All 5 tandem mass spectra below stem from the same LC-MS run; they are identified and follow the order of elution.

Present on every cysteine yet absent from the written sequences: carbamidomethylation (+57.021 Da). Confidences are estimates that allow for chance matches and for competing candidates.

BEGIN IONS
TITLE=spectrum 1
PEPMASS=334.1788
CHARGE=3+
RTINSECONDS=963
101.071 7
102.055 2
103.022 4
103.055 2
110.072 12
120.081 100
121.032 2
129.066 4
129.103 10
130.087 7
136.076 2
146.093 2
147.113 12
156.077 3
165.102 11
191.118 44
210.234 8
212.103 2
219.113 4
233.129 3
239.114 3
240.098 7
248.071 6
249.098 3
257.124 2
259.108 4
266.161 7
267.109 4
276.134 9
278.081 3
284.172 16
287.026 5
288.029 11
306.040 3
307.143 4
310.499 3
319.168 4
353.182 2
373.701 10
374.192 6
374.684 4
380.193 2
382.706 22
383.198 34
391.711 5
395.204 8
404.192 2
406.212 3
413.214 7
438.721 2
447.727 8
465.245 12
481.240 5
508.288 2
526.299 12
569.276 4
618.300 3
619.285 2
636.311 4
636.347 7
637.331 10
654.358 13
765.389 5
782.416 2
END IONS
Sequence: AFQQLEHK 0.99
Formula: C45H69N13O13
Share of listed intensity explained: 73%
Peak labels: {"imm Q": 101.071, "imm E": 102.055, "imm H": 110.072, "imm F": 120.081, "y1-H2O": 129.103, "y1-NH3": 130.087, "y1": 147.113, "a2": 191.118, "b2": 219.113, "internal-EH-CO": 239.114, "internal-EH-H2O": 249.098, "internal-QQ": 257.124, "y2-H2O": 266.161, "internal-EH": 267.109, "internal-FQ": 276.134, "y2": 284.172, "y7+++": 310.499, "y5-NH3++": 319.168, "internal-LEH": 380.193, "y6-H2O++": 382.706, "y6-NH3++": 383.198, "y6++": 391.711, "y3-H2O": 395.204, "internal-FQQ": 404.192, "y3": 413.214, "y7++": 465.245, "y4-H2O": 508.288, "y4": 526.299, "y5-H2O": 636.347, "y5-NH3": 637.331, "y5": 654.358, "y6-NH3": 765.389, "y6": 782.416}

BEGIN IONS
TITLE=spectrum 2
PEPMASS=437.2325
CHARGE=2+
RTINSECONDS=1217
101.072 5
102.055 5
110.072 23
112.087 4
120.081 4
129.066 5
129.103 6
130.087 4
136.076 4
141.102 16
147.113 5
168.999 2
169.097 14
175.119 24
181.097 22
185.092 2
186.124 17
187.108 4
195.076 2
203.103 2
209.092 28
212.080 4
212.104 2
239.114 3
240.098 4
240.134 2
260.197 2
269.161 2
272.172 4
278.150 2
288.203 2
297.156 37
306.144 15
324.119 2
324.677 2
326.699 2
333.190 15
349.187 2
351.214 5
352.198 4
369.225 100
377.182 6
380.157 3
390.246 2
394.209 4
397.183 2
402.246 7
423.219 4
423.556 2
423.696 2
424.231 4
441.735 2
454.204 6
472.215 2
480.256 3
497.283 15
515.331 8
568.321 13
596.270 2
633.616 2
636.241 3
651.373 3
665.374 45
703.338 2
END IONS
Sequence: (-17.03)-QPPAQPPR 0.99
Formula: C39H60N12O11
Share of listed intensity explained: 70%
Peak labels: {"imm Q": 101.072, "imm R-NH3": 112.087, "internal-PA-CO": 141.102, "internal-PA": 169.097, "y1": 175.119, "a2": 181.097, "b2": 209.092, "y2": 272.172, "a3": 278.150, "internal-PAQ": 297.156, "b3": 306.144, "y6-NH3++": 324.677, "y6++": 333.190, "a4": 349.187, "y3-H2O": 351.214, "y3-NH3": 352.198, "y3": 369.225, "b4": 377.182, "internal-PPAQ": 394.209, "y4-NH3": 480.256, "y4": 497.283, "y5": 568.321, "y6": 665.374}

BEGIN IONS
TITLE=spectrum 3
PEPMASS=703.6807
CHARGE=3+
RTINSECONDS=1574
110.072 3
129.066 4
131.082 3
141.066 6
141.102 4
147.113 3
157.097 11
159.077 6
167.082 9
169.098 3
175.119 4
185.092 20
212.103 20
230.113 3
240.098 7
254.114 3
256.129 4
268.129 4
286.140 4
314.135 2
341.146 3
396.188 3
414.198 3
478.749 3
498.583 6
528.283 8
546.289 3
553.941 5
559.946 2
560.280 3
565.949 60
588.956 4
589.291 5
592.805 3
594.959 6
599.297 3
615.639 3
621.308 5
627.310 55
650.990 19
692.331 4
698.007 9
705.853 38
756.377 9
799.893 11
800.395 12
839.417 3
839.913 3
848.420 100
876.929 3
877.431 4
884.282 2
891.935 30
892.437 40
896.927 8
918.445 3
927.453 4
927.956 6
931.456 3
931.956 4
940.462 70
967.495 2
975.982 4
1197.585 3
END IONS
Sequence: ASAPSPSTPEEVPSPSRQER 0.99
Formula: C87H141N27O34
Share of listed intensity explained: 76%
Peak labels: {"a2": 131.082, "b2-H2O": 141.066, "internal-AP-CO": 141.102, "internal-PS-CO": 157.097, "b2": 159.077, "internal-PS-H2O": 167.082, "internal-AP": 169.098, "y1": 175.119, "internal-PS": 185.092, "b3-H2O": 212.103, "b3": 230.113, "internal-SAP": 256.129, "internal-PST-H2O": 268.129, "internal-PST": 286.140, "b5-H2O": 396.188, "b5": 414.198, "y8++": 478.749, "y9++": 528.283, "y10++": 592.805, "y17+++": 627.310, "y18+++": 650.990, "prec-NH3+++": 698.007, "y12++": 705.853, "y13++": 756.377, "y14++": 799.893, "y14++ isotope": 800.395, "b17++": 839.417, "y15-NH3++": 839.913, "y15++": 848.420, "y16++": 891.935, "y16++ isotope": 892.437, "y17-H2O++": 931.456, "y17-NH3++": 931.956, "y17++": 940.462, "y18++": 975.982}

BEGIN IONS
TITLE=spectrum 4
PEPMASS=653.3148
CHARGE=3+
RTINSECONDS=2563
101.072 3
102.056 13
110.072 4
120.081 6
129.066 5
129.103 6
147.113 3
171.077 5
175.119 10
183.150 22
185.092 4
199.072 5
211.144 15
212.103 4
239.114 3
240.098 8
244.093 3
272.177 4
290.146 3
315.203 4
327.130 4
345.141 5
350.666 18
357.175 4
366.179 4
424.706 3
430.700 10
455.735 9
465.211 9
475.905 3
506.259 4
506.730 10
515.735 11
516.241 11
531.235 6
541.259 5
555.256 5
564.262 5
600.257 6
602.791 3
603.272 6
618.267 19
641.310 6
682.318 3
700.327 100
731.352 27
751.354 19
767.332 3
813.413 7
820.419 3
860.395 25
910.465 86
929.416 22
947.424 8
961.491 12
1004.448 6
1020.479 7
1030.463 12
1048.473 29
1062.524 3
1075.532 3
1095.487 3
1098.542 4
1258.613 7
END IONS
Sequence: RGMADSLESTPLPSPEDR 0.99
Formula: C80H132N24O31S
Share of listed intensity explained: 78%
Peak labels: {"imm E": 102.056, "y1": 175.119, "internal-PL-CO": 183.150, "internal-PS": 185.092, "internal-PL": 211.144, "y2": 290.146, "y6++": 350.666, "b7-H2O++": 357.175, "b7++": 366.179, "b8++": 430.700, "y8++": 455.735, "b9-H2O++": 465.211, "y9++": 506.259, "b10-H2O++": 515.735, "y4": 516.241, "b5": 531.235, "y10-NH3++": 541.259, "b11-H2O++": 564.262, "b6-H2O": 600.257, "y5": 603.272, "b6": 618.267, "y6-H2O": 682.318, "y6": 700.327, "b7": 731.352, "y7": 813.413, "b8": 860.395, "y8": 910.465, "b9-H2O": 929.416, "b9": 947.424, "a10": 1020.479, "b10-H2O": 1030.463, "b10": 1048.473, "y10": 1098.542, "b12": 1258.613}

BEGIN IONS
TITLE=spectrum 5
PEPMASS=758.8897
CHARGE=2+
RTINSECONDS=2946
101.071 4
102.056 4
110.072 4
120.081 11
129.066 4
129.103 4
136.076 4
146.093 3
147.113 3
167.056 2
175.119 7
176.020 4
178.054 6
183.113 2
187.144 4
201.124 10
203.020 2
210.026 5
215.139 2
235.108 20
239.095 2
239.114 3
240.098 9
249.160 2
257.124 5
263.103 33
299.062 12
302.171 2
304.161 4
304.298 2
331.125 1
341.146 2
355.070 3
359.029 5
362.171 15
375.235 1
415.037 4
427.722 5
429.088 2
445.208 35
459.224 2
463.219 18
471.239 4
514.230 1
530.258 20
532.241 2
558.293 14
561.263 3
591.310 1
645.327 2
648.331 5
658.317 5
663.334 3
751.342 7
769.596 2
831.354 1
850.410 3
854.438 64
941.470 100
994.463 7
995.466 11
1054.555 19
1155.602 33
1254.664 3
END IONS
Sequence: DFVTISPVQPEER 0.99
Formula: C67H105N17O23
Share of listed intensity explained: 76%
Peak labels: {"imm Q": 101.071, "imm E": 102.056, "imm F": 120.081, "y1": 175.119, "internal-VT-H2O": 183.113, "internal-TI-CO": 187.144, "internal-VT": 201.124, "internal-TI": 215.139, "a2": 235.108, "b2": 263.103, "internal-TIS": 302.171, "y2": 304.161, "b3": 362.171, "y7++": 427.722, "b4-H2O": 445.208, "b4": 463.219, "y8++": 471.239, "y4": 530.258, "b5-H2O": 558.293, "b6-H2O": 645.327, "y5": 658.317, "b6": 663.334, "y7": 854.438, "y8": 941.470, "y9": 1054.555, "y10": 1155.602, "y11": 1254.664}

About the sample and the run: Organism: Homo sapiens. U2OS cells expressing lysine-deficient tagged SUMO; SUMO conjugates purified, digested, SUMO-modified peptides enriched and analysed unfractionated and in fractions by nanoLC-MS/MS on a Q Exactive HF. Sample details: strain: U2OS; material: cells; method: Q Exactive HF; fraction: F2. The peptides result from digestion with trypsin. Fragmentation mode: HCD.